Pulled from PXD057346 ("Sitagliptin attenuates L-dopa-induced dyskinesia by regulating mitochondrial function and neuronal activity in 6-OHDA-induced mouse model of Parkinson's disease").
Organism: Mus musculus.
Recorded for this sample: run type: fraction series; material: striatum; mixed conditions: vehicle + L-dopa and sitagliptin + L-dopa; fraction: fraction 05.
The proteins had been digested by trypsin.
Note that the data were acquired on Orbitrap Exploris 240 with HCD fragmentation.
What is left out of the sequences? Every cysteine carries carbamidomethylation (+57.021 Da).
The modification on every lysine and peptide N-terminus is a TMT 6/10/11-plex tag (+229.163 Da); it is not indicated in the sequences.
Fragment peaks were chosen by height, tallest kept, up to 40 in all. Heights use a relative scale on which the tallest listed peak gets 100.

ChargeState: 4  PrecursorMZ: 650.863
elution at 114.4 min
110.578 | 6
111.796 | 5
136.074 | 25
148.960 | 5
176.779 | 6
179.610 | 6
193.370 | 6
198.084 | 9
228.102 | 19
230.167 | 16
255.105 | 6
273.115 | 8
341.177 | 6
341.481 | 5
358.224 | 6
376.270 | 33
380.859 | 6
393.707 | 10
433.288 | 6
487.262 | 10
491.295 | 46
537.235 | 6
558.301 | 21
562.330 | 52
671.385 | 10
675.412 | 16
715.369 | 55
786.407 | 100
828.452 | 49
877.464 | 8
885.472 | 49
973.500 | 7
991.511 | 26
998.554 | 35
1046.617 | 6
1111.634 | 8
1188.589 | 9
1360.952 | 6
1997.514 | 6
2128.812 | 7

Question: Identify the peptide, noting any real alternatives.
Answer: QEAIDVLLLGNTLNSDLADK (very strong)

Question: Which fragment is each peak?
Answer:
y1+ +K	376.270
y2+ +D	491.295
y3+ +A	562.330
y4+ +L	675.412
y6+ +SD	877.464
y7+ +N	991.511
b1+ +Q	358.224
b2+ +E	487.262
b3+ +A	558.301
b4+ +I	671.385
b5+ +D	786.407
b6+ +V	885.472
b7+ +L	998.554
b8+ +L	1111.634
y7-H2O+	973.500
internal GNT-H2O	255.105
internal GNT	273.115
intact tag	230.167